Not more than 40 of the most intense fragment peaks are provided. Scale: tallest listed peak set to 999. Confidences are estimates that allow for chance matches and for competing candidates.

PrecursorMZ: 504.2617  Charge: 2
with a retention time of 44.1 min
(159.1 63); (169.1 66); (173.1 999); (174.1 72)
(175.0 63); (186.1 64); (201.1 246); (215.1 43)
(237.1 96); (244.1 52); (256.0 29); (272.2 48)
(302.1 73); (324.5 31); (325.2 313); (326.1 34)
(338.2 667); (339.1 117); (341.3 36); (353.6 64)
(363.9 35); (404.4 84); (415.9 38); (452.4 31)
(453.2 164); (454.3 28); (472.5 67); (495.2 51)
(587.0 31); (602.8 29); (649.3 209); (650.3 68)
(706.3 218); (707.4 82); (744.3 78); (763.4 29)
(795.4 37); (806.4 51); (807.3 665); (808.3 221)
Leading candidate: SITGPVN[+0.9840]YR - confident, 98%
Modified residues: deamidation on N7 | Matched intensity: 78% | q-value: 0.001 | From protein: ABC transporter, substrate-binding protein, family 5 (HMPREF0389_00804, D6GQ29) | Residues: 529-537 | Species: Filifactor alocis
Ion assignments:
a2: 173.1
y2: 338.2
y7: 807.3
y5++: 325.2
b2: 201.1
y7 isotope: 808.3
y6: 706.3
y5: 649.3
y3: 453.2
y7++: 404.4
y6 isotope: 707.4
b3: 302.1
y5 isotope: 650.3
y6++: 353.6
prec-H2O++: 495.2
b4-H2O: 341.3
y3 isotope: 454.3

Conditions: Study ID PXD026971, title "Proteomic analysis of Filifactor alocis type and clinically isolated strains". The sample comes from Filifactor alocis. Plate-grown cells (FAA, anaerobic, 3 days) suspended in PBS, digested with PreOmics iST kit; nano-LC C18 (EASY-Spray) 110 min gradient, Orbitrap Fusion DDA, HCD ion trap MS/MS; pooled reference sample for Progenesis label-free quantification. Recorded for this sample: material: cells; medium: fastidious anaerobe agar; time: 3 days; extract: tryptic digest (PreOmics iST). The protease here was trypsin. Instrument used: Orbitrap Fusion. Fragmentation used: HCD. Fragment tolerance: 0.5 m/z.